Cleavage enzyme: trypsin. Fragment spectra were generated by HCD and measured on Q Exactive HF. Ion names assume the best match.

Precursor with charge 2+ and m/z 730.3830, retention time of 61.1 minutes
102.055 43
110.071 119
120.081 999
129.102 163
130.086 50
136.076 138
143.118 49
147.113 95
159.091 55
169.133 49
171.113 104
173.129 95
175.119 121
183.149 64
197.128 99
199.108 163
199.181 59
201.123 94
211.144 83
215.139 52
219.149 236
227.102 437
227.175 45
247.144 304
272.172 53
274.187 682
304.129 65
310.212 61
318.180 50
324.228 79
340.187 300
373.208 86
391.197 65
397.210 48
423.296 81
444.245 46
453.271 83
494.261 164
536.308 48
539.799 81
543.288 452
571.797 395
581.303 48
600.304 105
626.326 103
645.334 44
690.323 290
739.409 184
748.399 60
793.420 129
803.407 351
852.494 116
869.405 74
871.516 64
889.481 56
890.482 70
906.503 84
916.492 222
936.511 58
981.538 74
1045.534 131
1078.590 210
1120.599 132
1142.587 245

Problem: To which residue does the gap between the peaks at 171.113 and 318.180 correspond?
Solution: The gap is 147.067, which matches phenylalanine (F), residue mass 147.068.

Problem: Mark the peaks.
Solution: immonium E at 102.055; immonium F at 120.081; a2 at 143.118; b2 at 171.113; y1 at 175.119; internal PE-CO at 199.108; internal II-CO at 199.181; internal PE at 227.102; internal II at 227.175; y2 at 274.187; b3 at 318.180; internal PEI at 340.187; internal PEII at 453.271; y10-CH4SO++ at 539.799; y5 at 543.288; y10++ at 571.797; internal PEIIM(+15.99) at 600.304; y6-CH4SO at 626.326; y11++ at 645.334; y6 at 690.323; y7-CH4SO at 739.409; y7 at 803.407; y8-CH4SO at 852.494; y8 at 916.492; y9-CH4SO at 981.538; y9 at 1045.534; y10-CH4SO at 1078.590; y10 at 1142.587

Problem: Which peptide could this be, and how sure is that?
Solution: LGFPEIIM(+15.99)PGDVR - almost certain, 99%
Probable second peptide in the scan: LSSSIVHEIDSILGNKPYSK (3+), giving y1 at 147.113; b2 at 201.123; y3 at 397.210; y4 at 494.261; y7 at 793.420; y8 at 906.503